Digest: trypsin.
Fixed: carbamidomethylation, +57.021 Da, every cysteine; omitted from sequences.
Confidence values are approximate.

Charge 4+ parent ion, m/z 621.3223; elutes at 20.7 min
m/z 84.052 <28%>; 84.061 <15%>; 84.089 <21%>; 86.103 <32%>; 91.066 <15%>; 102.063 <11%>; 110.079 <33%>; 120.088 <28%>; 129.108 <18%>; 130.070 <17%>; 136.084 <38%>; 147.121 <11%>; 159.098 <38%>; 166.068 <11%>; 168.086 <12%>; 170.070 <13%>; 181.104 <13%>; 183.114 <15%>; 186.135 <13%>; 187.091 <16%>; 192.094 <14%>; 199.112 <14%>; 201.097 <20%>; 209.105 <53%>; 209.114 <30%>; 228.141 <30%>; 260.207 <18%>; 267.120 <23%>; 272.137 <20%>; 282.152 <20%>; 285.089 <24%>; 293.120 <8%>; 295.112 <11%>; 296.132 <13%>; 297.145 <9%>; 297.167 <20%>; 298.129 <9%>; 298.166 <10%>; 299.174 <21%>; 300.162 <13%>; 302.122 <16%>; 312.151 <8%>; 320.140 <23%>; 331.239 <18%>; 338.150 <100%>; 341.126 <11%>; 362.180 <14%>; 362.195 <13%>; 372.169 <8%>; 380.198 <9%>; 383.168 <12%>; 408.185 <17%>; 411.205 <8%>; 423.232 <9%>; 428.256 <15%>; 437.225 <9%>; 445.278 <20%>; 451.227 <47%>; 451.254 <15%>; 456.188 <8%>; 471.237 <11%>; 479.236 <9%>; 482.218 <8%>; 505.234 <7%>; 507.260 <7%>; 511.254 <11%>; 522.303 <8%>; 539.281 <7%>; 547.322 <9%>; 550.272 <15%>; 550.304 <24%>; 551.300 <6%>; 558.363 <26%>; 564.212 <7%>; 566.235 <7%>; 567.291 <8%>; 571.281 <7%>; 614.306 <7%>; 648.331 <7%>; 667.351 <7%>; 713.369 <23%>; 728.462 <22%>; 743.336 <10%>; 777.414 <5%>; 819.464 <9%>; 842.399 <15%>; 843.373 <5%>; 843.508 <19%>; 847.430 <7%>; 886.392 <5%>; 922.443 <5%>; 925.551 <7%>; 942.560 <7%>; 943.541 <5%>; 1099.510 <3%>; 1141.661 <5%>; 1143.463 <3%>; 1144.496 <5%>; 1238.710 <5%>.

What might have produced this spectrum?
AHELVYEWDTPAQVDGILNALK
Estimated confidence: very strong, 99%

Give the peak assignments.
331.239 [y3]; 445.278 [y4]; 558.363 [y5]; 728.462 [y7]; 843.508 [y8]; 942.560 [y9]; 1141.661 [y11]; 1238.710 [y12]; 209.105 [b2]; 338.150 [b3]; 451.227 [b4]; 550.304 [b5]; 713.369 [b6]; 842.399 [b7]; 428.256 [y4-17]; 925.551 [y9-17]; 320.140 [b3-18]; 522.303 [a5]; 299.174 [int(AQV)]; 511.254 [int(PAQVD)]

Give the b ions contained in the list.
b2, b3, b4, b5, b6 and b7.